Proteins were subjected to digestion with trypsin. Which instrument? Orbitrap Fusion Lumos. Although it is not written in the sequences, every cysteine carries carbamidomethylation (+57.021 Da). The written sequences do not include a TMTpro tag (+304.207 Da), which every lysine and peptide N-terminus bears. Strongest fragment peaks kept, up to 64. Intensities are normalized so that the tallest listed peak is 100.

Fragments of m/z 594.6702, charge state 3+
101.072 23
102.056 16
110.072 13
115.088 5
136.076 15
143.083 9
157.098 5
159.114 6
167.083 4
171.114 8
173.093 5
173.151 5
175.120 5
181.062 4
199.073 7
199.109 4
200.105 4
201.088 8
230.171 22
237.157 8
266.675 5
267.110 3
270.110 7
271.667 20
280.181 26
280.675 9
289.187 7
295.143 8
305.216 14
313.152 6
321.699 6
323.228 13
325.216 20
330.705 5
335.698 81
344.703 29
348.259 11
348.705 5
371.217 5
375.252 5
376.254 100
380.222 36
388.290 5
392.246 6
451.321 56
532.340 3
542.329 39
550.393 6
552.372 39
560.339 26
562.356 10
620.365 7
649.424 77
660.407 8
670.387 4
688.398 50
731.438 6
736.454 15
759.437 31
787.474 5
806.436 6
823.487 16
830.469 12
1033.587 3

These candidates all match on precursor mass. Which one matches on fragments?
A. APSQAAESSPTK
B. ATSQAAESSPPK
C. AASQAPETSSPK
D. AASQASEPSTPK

APSQAAESSPTK, option A. Compare the matched b and y ions: 11 for A, 2 for B, 4 for C and 5 for D.

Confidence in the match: 0.99
Explained peaks: Imm-Q (101.072) | Imm-E (102.056) | int(AA-CO) (115.088) | int(AA) (143.083) | int(PT-CO) (171.114) | int(AE-CO) (173.093) | int(PT) (199.109) | int(QA) (200.105) | int(AE) (201.088) | int(PSQ-H2O) (295.143) | whole tag (305.216) | int(PSQ) (313.152) | y3^2+ (325.216) | a1 (348.259) | b1 (376.254) | y1 (451.321) | a3 (532.340) | b3-H2O (542.329) | y2 (552.372) | b3 (560.339) | y3 (649.424) | a4 (660.407) | b4-H2O (670.387) | b4 (688.398) | a5 (731.438) | y4 (736.454) | b5 (759.437) | y5 (823.487) | b6 (830.469)